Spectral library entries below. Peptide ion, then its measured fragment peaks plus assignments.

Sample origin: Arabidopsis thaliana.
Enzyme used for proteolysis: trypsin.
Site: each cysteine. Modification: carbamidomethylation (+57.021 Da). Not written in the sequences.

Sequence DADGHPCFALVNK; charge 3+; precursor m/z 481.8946
147.11 0.13 y1
159.08 1.00 a2
159.09 0.06
167.09 0.06 internal-GH-CO
175.12 0.06
187.07 0.27 b2
195.09 0.13 internal-GH
226.12 0.12
244.13 0.11 y2-NH3
258.09 0.05 internal-PC
261.16 0.32 y2
282.12 0.06
292.11 0.07
300.60 0.05
310.12 0.33 internal-DGH
319.17 0.10
360.23 0.16 y3
375.20 0.05
473.31 0.17 y4
474.75 0.13 y8 2+
476.20 0.07 internal-PCFA
490.23 0.06
534.27 0.05
544.35 0.12 y5
571.79 0.09 y10 2+
572.78 0.10
582.37 0.05
589.28 0.12 internal-PCFAL
629.31 0.60 y11 2+
664.83 0.08 y12 2+
691.42 0.06 y6
719.46 0.07
785.31 0.12
818.53 0.05
851.44 0.05 y7
898.40 0.15
948.50 0.51 y8
969.44 0.05
997.47 0.10
1112.48 0.05
Probability correct: 99%